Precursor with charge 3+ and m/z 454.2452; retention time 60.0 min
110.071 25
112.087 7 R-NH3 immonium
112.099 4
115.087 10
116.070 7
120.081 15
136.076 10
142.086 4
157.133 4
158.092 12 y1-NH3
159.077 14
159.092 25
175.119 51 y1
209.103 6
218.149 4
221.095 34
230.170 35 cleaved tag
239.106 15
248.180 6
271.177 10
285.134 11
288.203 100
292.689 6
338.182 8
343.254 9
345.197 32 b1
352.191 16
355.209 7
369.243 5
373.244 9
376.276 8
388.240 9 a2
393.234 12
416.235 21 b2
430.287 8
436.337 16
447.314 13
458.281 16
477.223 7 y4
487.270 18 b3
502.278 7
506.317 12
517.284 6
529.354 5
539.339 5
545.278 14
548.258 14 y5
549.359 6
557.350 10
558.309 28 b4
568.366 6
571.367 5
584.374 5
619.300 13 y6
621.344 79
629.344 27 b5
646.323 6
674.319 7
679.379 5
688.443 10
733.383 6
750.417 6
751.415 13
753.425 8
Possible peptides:
  (tmt)-DAAAALAAMNGR | very strong, 99%
Monoisotopic mass: 1359.7132 Da | Intensity explained: 29% | Cleavages seen: 9 of 11 | From protein: Nucleolysin TIAR (TIAL1, Q01085) | Residues: 60-71 | Protein's organism: Homo sapiens

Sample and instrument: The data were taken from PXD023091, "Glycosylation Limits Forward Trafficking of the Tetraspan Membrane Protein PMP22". The origin of the sample is Homo sapiens. Experimental condition: strain: HEK293; material: cell lysate; treatment: anti-myc co-immunoprecipitation (PMP22 bait); extract: anti-myc immunoprecipitate; method: TMT 6-plex, MudPIT LC-MS/MS. Proteolysis was carried out with trypsin. Frag. method: HCD.